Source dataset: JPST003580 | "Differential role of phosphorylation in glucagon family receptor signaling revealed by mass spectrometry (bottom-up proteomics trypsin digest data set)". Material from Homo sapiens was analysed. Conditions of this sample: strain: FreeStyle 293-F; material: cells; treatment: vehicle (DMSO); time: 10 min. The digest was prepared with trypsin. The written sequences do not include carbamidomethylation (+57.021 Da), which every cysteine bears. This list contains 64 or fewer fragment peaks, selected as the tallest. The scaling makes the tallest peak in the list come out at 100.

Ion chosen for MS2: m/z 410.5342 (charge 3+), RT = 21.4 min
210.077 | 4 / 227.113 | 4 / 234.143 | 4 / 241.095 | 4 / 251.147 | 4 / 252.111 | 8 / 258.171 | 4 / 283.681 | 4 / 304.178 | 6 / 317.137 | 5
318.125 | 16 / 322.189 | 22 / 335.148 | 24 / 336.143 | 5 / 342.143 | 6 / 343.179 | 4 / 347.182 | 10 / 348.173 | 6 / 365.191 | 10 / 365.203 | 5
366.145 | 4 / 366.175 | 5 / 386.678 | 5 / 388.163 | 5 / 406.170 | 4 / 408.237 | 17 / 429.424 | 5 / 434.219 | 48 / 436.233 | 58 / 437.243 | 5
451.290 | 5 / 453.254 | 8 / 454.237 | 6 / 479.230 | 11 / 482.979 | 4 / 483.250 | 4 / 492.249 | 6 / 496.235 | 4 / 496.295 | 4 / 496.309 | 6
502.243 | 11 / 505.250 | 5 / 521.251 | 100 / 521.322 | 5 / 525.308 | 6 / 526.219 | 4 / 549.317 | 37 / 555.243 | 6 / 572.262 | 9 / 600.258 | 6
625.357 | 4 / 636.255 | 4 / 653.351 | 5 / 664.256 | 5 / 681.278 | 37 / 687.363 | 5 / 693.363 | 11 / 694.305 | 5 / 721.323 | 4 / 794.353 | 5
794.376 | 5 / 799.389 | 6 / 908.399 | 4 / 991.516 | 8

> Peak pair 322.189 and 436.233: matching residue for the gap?
Spacing 114.044 -> asparagine (N), residue mass 114.043.

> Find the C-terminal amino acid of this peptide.
Arginine (R).

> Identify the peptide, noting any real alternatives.
AIHNICSVCR - 0.99

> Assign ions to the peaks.
- int HN, 252.111
- b3-H2O, 304.178
- y2-H2O, 317.137
- y2-NH3, 318.125
- b3, 322.189
- y2, 335.148
- int IHN, 365.191
- int NIC, 388.163
- a4, 408.237
- y3, 434.219
- b4, 436.233
- y4, 521.251
- a5, 521.322
- b5, 549.317
- y5-NH3, 664.256
- y5, 681.278
- y6, 794.376
- y7, 908.399

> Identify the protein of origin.
Transportin-3 (TNPO3, Q9Y5L0), residues 522 to 531.